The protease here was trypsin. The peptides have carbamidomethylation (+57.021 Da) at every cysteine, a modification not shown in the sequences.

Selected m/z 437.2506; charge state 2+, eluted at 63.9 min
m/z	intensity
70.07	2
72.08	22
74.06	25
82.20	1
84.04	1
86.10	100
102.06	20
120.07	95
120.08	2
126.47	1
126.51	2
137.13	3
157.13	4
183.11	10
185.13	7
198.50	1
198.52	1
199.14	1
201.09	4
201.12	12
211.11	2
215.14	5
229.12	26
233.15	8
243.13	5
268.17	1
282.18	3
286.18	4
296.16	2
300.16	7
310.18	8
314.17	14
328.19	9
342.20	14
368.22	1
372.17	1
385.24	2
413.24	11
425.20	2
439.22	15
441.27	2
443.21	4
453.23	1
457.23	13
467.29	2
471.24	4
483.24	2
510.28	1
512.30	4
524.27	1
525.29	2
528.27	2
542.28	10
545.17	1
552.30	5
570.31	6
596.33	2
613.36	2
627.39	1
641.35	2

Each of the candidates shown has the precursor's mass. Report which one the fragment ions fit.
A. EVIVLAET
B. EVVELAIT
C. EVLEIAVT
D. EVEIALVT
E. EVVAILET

Selected: B, EVVELAIT. Compare the matched b and y ions: 4 for A, 7 for B, 4 for C, 4 for D and 4 for E.

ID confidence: secure, 99%
Peak annotations: 120.07 y1; 233.15 y2; 229.12 b2; 328.19 b3; 457.23 b4; 570.31 b5; 641.35 b6; 215.14 y2-H2O; 286.18 y3-H2O; 211.11 b2-H2O; 310.18 b3-H2O; 439.22 b4-H2O; 552.30 b5-H2O; 102.06 a1; 201.12 a2; 613.36 a6; 157.13 internal-LA-CO; 185.13 internal-LA; 199.14 internal-VV; 243.13 internal-EL; 296.16 internal-ELA-H2O; 314.17 internal-ELA; 342.20 internal-VEL; 413.24 internal-VELA; 441.27 internal-VVEL; 72.08 immonium V; 74.06 immonium T; 84.04 immonium E-H2O; 86.10 immonium L/I